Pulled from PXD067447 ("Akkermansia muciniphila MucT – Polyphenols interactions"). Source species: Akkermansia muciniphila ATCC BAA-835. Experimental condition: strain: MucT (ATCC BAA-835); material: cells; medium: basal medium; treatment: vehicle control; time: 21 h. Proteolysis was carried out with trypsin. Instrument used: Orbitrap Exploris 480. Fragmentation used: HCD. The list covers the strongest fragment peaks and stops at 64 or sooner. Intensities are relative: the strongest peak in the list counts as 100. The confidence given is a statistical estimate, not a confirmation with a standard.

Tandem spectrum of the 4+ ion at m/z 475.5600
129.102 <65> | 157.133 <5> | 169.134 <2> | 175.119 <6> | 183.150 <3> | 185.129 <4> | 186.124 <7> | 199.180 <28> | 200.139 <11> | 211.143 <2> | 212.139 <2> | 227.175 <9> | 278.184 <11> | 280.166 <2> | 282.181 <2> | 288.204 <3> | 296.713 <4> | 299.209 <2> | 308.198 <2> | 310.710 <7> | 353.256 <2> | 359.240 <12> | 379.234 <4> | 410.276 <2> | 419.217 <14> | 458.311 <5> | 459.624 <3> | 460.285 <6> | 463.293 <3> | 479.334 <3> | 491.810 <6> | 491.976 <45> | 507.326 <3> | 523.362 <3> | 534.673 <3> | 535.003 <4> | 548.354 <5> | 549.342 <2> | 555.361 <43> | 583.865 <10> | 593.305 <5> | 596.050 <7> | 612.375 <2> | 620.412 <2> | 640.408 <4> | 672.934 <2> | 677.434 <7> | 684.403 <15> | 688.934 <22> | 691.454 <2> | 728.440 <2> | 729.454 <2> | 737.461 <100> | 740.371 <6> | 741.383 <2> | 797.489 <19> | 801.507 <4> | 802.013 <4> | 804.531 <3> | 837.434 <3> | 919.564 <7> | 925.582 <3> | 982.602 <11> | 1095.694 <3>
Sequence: ILAKPPLALGKLEPVAIR [secure, 99%]
Explained intensity: 75%
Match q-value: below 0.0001
Organism: Akkermansia muciniphila
Matched peaks:
| m/z | ion |
|---|---|
| 157.13 | int. LA-CO |
| 175.12 | y(1) |
| 183.15 | int. PL-CO |
| 185.13 | int. LA |
| 186.12 | int. GK |
| 199.18 | a(2) |
| 200.14 | int. AK |
| 211.14 | int. PL |
| 227.18 | b(2) |
| 278.18 | y(5)^2 |
| 282.18 | int. PLA |
| 288.20 | y(2) |
| 299.21 | int. LGK |
| 308.20 | int. PPL |
| 310.71 | b(6)^2 |
| 359.24 | y(3) |
| 379.23 | int. PPLA |
| 410.28 | int. LAKP |
| 458.31 | y(4) |
| 459.62 | y(13)^3 |
| 463.29 | y(8)^2 |
| 491.81 | y(9)^2 |
| 491.98 | y(14)^3 |
| 523.36 | b(5) |
| 534.67 | y(15)^3 |
| 535.00 | y(15)^3 iso1 |
| 549.34 | int. PPLALG |
| 555.36 | y(5) |
| 583.87 | y(11)^2 |
| 596.05 | y(17)^3 |
| 620.41 | b(6) |
| 640.41 | y(12)^2 |
| 672.93 | b(13)^2 |
| 684.40 | y(6) |
| 688.93 | y(13)^2 |
| 737.46 | y(14)^2 |
| 797.49 | y(7) |
| 801.51 | y(15)^2 |
| 802.01 | y(15)^2 iso1 |
| 804.53 | b(8) |
| 925.58 | y(8) |
| 982.60 | y(9) |
| 1095.69 | y(10) |